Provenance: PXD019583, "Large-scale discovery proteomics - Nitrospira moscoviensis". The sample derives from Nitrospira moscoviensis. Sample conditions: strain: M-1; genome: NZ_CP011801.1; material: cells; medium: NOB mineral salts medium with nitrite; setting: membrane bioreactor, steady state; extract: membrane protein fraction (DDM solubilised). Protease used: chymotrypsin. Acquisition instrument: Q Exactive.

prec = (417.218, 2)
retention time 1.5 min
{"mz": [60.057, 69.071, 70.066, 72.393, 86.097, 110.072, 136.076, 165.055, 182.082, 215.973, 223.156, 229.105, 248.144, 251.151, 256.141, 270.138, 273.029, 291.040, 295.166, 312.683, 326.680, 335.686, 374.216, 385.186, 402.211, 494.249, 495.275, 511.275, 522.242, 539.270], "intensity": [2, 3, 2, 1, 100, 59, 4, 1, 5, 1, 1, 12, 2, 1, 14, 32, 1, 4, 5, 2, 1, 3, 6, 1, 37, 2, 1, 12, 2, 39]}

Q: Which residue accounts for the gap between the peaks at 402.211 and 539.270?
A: Gap: 137.059 | Match: histidine (H) | Residue mass: 137.059

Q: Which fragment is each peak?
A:
182.08 → y1 +Y
295.17 → y2 +I
402.21 → b4
539.27 → b5 +H
270.14 → b5^2
326.68 → b6^2 +I
385.19 → b4-NH3
522.24 → b5-NH3
374.22 → a4
511.28 → a5
223.16 → int(HI-CO)
251.15 → int(HI)
86.10 → Imm-L/I
110.07 → Imm-H
136.08 → Imm-Y

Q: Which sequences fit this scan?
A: RSSAHIY, 0.90

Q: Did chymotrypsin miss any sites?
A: Zero.

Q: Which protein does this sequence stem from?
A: Large ribosomal subunit protein uL18 (rplR, A0A0K2G9N2), residues 34 to 40.

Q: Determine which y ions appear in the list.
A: y1 and y2.

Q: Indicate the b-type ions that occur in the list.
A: b4, b5 and b6.